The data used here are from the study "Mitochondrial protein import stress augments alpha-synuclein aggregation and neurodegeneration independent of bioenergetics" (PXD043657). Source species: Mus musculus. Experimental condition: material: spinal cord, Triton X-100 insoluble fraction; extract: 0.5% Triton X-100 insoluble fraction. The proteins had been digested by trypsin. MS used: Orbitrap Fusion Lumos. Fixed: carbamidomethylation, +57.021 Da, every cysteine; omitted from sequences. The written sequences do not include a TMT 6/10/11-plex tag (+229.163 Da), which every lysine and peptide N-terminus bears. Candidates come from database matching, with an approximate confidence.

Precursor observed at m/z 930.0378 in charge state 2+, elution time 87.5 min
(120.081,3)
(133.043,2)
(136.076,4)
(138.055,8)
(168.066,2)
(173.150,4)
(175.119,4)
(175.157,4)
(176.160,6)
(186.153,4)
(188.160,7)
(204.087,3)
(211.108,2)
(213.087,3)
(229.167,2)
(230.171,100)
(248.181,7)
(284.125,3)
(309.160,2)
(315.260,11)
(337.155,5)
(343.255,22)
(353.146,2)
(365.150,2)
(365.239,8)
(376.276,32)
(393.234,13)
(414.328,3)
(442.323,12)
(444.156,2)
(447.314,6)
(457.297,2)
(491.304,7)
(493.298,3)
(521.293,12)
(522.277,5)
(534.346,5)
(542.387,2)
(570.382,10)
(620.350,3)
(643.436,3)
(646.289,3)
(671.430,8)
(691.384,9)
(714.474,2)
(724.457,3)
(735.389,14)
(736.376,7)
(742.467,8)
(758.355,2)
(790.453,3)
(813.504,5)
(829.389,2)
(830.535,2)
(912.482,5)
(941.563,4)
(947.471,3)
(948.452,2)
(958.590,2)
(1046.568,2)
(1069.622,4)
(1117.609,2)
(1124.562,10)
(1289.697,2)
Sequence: LVQTAAQQVAEDK
Match confidence: very strong
PTMs: only the fixed ones; Bonds covered: 12 of 12; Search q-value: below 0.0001; Protein: Protein Hikeshi (Hikeshi, Q9DD02); Taxon: Mus musculus; Observed mass: 1858.061 Da
Interpreted peaks: 230.17: cleaved tag; 376.28: y1+; 343.26: b1+; 442.32: b2+; 315.26: a1+; 570.38: b3+; 691.38: y4+; 671.43: b4+; 742.47: b5+; 491.30: y2+; 813.50: b6+; 1069.62: b8+; 941.56: b7+; 790.45: y5+; 414.33: a2+; 620.35: y3+; 643.44: a4+; 724.46: b5-H2O+; 542.39: a3+; 1117.61: y8+; 1289.70: y10+; 1046.57: y7+; 714.47: a5+